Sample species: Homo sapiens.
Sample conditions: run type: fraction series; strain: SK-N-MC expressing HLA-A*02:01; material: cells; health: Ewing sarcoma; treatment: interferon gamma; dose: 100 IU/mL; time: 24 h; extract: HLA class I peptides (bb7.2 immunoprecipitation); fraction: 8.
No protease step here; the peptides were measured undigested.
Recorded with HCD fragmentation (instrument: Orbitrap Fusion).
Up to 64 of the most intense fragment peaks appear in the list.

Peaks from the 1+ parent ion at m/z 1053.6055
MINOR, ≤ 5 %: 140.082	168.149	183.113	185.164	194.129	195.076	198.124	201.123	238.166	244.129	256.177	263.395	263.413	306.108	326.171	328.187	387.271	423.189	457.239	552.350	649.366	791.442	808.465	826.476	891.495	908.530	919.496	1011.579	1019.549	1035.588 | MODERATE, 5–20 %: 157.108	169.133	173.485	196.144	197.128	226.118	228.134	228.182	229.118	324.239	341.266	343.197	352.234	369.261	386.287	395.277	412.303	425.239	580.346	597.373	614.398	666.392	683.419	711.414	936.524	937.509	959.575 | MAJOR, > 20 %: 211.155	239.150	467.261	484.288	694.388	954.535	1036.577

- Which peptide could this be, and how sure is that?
  RVLDINPQV
Estimated probability: 0.99

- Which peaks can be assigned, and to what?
  343.197 y3 +PQV | 457.239 y4 +N | 256.177 b2 +RV | 369.261 b3 +L | 484.288 b4 +D | 597.373 b5 +I | 711.414 b6 +N | 808.465 b7 +P | 936.524 b8 +Q | 228.134 y2-18 | 467.261 b4-17 | 580.346 b5-17 | 694.388 b6-17 | 791.442 b7-17 | 919.496 b8-17 | 228.182 a2 | 341.266 a3 | 683.419 a6 | 908.530 a8 | 1035.588 precursor-18 | 1036.577 precursor-17 | 198.124 int PQ-28 | 201.123 int LD-28 | 226.118 int PQ | 229.118 int LD | 328.187 int VLD

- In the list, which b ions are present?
  b2, b3, b4, b5, b6, b7 and b8.

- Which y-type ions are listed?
  y3 and y4.

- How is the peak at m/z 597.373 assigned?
  It is b5 at m/z 597.373: the first 5 residues (RVLDI), charge 1+.

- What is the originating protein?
  Centrosomal protein of 295 kDa (CEP295, Q9C0D2), residues 2308 to 2316.